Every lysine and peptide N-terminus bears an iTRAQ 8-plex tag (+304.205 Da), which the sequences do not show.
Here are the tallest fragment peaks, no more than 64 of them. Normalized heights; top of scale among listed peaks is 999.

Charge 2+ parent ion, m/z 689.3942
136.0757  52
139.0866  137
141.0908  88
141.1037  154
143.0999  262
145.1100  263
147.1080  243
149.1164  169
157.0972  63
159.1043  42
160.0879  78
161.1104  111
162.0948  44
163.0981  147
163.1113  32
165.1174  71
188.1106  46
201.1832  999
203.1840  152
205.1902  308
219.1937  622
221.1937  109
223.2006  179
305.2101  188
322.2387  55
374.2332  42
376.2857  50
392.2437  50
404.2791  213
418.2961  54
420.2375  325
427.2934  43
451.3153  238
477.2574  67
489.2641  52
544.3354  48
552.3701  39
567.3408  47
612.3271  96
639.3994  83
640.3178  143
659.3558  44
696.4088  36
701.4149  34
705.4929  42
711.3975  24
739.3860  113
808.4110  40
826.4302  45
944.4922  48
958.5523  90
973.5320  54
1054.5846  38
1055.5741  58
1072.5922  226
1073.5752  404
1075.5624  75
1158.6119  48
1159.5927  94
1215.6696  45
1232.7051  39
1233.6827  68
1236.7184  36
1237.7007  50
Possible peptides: {"DGYVSTK": "99%"}
Calculated monoisotopic mass: 1376.7761 Da
Mass error: -1.6 ppm
Matched intensity: 20%
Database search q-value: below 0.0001
Precursor neutral mass: 1376.774 Da
Residues whose order the peaks leave open: none
Fragment matches: 451.3153 y1, 552.3701 y2, 639.3994 y3, 958.5523 y6, 420.2375 b1, 477.2574 b2, 640.3178 b3, 739.3860 b4, 826.4302 b5, 808.4110 b5-H2O, 392.2437 a1, 612.3271 a3, 711.3975 a4, 136.0757 imm. Y, 305.2101 tag ion

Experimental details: Sample origin: Acanthochromis polyacanthus. The sample: material: whole brain; time: juvenile, 5 weeks old; extract: protein, tryptic peptides, SCX fractionated; mixed channels: control and elevated CO2 (short-term, long-term, inter-generational) for sensitive and tolerant parental phenotypes. Digestion protease: trypsin. Note that the instrument was Q Exactive HF.